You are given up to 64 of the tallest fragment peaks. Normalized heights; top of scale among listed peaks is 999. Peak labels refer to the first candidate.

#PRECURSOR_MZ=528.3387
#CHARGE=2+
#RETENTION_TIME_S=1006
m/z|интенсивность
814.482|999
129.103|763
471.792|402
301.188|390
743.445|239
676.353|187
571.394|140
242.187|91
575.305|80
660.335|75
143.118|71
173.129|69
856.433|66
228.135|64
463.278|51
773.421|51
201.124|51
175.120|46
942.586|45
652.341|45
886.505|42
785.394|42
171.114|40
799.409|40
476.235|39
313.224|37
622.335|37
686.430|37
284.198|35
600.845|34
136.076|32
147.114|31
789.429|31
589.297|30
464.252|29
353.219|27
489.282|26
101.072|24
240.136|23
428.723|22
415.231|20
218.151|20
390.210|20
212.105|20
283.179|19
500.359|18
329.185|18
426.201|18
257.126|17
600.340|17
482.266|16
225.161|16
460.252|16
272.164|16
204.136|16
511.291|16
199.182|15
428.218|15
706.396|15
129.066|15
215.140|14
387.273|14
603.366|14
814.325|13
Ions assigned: 175.120 [y1] | 387.273 [y3] | 500.359 [y4] | 571.394 [y5] | 743.445 [y7] | 814.482 [y8] | 942.586 [y9] | 471.792 [y9^2] | 242.187 [b2] | 313.224 [b3] | 463.278 [y9-NH3^2] | 225.161 [b2-NH3] | 353.219 [b4-NH3] | 284.198 [int. AIV]
Proposed peptides:
#1 IKAGDAIVIR, confident
Molecular formula: C47H86N14O13
Matched intensity: 43%
Cleavages seen: 7 of 9
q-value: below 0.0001
Protein match: Dihydroxy-acid dehydratase (ilvD, Q725Q1)
Organism: Nitratidesulfovibrio vulgaris
Measured neutral mass: 1054.663 Da
Order taken from the database: G4-D5, V8-I9
Probably co-isolated: AGQFYVTNR, 2+, precursor 528.27. Ions: 129.066 [b2] | 257.126 [b3] | 390.210 [y3] | 489.282 [y4] | 652.341 [y5] | 799.409 [y6]

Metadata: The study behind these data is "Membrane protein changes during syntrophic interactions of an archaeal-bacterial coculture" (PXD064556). Species listed for the study: Nitratidesulfovibrio vulgaris str. Hildenborough and Methanococcus maripaludis S2. Sample conditions: material: whole cells; medium: CCMA medium, anaerobic, 37 °C; time: stationary phase. Digestion of the proteins employed trypsin. The mass spectrometer used was Orbitrap Exploris 480, with HCD as the fragmentation method.